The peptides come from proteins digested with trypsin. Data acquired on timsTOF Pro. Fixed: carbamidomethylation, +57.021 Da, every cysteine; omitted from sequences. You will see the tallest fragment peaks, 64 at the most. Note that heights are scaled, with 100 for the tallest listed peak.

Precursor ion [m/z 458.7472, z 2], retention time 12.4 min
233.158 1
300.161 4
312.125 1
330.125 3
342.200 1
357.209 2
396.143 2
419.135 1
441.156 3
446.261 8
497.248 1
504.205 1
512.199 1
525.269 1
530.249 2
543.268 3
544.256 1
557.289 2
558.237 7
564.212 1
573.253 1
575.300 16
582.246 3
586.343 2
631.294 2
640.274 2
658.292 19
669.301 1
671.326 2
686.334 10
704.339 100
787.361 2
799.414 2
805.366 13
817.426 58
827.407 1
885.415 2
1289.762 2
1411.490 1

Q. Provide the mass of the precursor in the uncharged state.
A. That works out to 915.480 Da: (m/z − 1.00728) × 2.

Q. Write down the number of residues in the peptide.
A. Number of residues: 8.

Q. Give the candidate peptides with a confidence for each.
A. VLEEAEVK [99%]

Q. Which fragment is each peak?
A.
y4: 446.261
y5: 575.300
y6: 704.339
y7: 817.426
b3: 342.200
b6: 671.326
y3-18: 357.209
y5-18: 557.289
y6-18: 686.334
y7-18: 799.414
int. EEA: 330.125